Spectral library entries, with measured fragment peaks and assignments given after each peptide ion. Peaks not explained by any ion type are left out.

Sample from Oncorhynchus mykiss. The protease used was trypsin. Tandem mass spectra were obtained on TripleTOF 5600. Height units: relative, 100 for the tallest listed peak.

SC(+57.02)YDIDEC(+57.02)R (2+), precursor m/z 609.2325
(220.073, 6) a2
(248.072, 21) b2
(335.146, 18) y2
(439.128, 12) internal-C(+57.02)YD
(579.210, 27) y4
(807.333, 77) y6
(952.380, 9) y7-H2O
(970.398, 100) y7
Conf.: 98%

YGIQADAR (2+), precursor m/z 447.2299
(221.095, 25) b2
(246.157, 38) y2
(334.176, 13) b3
(337.185, 14) y6²⁺
(361.189, 8) y3
(432.220, 44) y4
(542.269, 10) y5-H2O
(560.279, 100) y5
(673.362, 8) y6
(730.387, 87) y7
Conf.: 99%

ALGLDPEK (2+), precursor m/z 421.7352
(276.159, 3) y2
(286.139, 4) internal-GLD
(373.209, 31) y3
(488.232, 9) y4
(601.313, 6) y5
(658.337, 100) y6
(771.440, 3) y7
Conf.: 99%

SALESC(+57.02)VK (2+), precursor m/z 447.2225
(246.181, 5) y2
(248.069, 3) internal-SC(+57.02)
(272.162, 11) b3
(368.189, 16) y6²⁺
(401.206, 3) b4
(406.205, 4) y3
(438.218, 3) precursor-H2O²⁺
(493.240, 39) y4
(604.276, 11) y5-H2O
(622.280, 72) y5
(717.347, 4) y6-H2O
(735.370, 100) y6
(747.327, 2) b7
(806.408, 6) y7
Conf.: 99%